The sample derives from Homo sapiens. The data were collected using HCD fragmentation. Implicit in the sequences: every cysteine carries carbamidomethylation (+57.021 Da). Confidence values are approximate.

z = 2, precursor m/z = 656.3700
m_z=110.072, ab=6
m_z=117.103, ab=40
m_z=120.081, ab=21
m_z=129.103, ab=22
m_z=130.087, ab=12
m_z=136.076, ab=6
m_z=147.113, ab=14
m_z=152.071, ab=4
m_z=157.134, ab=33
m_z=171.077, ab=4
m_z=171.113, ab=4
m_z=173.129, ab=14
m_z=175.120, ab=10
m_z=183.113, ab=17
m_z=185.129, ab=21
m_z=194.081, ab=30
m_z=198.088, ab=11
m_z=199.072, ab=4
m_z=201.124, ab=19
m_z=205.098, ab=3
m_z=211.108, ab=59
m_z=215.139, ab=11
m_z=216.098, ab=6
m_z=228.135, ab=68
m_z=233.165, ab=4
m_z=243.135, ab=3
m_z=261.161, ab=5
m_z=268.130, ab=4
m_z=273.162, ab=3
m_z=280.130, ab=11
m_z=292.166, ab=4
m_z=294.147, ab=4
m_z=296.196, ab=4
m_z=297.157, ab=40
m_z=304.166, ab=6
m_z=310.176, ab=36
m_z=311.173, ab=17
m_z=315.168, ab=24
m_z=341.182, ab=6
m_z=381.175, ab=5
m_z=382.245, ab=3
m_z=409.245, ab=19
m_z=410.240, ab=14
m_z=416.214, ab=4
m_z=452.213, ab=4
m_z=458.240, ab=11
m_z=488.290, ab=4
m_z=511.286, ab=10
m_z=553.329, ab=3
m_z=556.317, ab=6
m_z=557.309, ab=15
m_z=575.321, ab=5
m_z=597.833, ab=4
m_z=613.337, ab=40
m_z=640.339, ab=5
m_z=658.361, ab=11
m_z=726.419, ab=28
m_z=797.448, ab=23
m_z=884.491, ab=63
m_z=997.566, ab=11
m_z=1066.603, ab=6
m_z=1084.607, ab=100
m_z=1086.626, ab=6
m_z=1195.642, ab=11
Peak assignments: 147.113 (y1); 310.176 (y2); 409.245 (y3); 556.317 (y4); 613.337 (y5); 726.419 (y6); 797.448 (y7); 884.491 (y8); 997.566 (y9); 1084.607 (y10); 228.135 (b2); 315.168 (b3); 129.103 (y1-H2O); 130.087 (y1-NH3); 292.166 (y2-H2O); 1066.603 (y10-H2O); 1195.642 (y11-NH3); 597.833 (y11-H2O^2); 211.108 (b2-NH3); 297.157 (b3-H2O); 410.240 (b4-H2O); 157.134 (int. AL-CO); 171.113 (int. LG); 173.129 (int. SL-CO); 183.113 (int. SL-H2O); 185.129 (int. AL); 198.088 (int. QS-H2O); 201.124 (int. SL); 205.098 (int. GF); 216.098 (int. QS); 304.166 (int. GFV); 416.214 (int. QSLS); 120.081 (F immonium); 136.076 (Y immonium)
Interpretation: VQSLSALGFVYK [almost certain]
Molecular formula: C62H98N14O17 | Monoisotopic mass: 1310.7234 Da | From protein: Interferon-induced protein with tetratricopeptide repeats 5 (IFIT5, Q13325) | Residues: 435-446 | Taxon: Homo sapiens | Precursor neutral mass: 1310.725 Da | Residues the ladder does not order: V1-Q2